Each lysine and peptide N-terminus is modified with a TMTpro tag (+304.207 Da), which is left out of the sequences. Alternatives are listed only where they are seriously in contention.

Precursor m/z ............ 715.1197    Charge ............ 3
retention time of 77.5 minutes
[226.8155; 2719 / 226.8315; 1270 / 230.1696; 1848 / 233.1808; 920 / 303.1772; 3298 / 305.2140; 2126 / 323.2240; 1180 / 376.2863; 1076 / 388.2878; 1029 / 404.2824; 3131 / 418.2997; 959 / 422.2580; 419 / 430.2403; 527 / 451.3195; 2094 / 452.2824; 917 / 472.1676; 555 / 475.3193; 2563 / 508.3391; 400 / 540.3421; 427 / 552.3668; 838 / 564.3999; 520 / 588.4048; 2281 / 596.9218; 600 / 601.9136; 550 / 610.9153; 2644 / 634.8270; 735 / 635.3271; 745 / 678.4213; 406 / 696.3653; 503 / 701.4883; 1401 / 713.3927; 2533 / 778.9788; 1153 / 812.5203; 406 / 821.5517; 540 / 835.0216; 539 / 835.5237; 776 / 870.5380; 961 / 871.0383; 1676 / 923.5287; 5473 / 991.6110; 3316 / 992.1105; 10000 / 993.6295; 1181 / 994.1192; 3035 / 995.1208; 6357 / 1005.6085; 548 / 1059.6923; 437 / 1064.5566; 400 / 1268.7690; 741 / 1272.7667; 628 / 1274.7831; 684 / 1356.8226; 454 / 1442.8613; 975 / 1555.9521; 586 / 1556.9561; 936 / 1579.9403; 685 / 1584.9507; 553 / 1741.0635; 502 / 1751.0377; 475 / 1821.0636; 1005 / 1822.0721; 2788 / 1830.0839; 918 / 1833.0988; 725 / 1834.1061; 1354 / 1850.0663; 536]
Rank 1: VAILSKPLPLAEQR
Conf.: high
Modifications: only the fixed ones
Chemical formula: C86[13C]14H173N21[15N]4O25
Precursor error: -0.6 ppm
Bonds covered: 8 of 13
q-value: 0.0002
Stretches of unproven order: P7-L8, P9-E12, Q13-R14
Assignments: y2 at 303.1772 | y6 at 713.3927 | y8 at 923.5287 | y9(2+) at 678.4213 | y10 at 1442.8613 | y11 at 1555.9521 | y12(2+) at 835.0216 | y13(2+) at 870.5380 | b1 at 404.2824 | b2 at 475.3193 | b3 at 588.4048 | b4 at 701.4883 | b6(2+) at 610.9153 | y6-NH3 at 696.3653 | b6-H2O(2+) at 601.9136 | a1 at 376.2863 | tag ion at 305.2140 | y12(2+) M+1 at 835.5237 | y13(2+) M+1 at 871.0383 | y11 M+1 at 1556.9561

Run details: Protein cleavage by trypsin. Instrument for these spectra: Orbitrap Fusion Lumos.